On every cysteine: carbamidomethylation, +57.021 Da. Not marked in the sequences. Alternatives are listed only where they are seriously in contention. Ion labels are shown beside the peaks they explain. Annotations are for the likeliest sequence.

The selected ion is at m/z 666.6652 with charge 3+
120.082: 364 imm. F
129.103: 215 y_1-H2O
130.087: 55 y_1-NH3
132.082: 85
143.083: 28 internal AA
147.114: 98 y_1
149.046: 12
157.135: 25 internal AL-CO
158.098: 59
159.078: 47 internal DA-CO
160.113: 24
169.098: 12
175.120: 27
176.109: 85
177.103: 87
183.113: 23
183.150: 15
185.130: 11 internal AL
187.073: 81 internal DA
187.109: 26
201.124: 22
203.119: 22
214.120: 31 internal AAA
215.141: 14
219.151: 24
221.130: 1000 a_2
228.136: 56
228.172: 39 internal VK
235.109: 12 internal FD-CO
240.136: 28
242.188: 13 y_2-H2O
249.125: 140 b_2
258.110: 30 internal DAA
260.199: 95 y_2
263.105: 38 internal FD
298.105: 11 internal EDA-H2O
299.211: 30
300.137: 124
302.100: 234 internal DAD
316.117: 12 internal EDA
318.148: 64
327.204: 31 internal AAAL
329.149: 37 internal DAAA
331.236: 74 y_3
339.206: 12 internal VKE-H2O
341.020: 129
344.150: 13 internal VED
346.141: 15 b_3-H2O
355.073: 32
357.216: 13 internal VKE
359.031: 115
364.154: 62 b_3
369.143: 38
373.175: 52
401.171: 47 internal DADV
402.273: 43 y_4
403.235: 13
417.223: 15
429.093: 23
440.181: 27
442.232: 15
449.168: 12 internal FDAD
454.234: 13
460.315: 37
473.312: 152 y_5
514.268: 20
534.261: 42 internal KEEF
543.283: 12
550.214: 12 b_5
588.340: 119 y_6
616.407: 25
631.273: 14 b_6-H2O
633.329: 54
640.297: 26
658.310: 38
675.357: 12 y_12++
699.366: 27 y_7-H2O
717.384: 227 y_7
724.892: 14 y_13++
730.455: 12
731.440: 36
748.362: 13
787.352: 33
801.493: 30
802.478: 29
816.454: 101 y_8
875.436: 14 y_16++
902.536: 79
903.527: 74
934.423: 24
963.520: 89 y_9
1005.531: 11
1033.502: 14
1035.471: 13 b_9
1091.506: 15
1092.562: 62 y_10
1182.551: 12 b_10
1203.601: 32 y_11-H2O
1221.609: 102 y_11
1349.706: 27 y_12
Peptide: TFDADVKEEFVEDAAALK (confident)
Theoretical neutral mass: 1996.9630 Da; Taxon: Homo sapiens; Measured neutral mass: 1996.974 Da; Residues the ladder does not order: T1-F2, A4-D5

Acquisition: The sample was taken from Homo sapiens. The peptide ions were fragmented by HCD.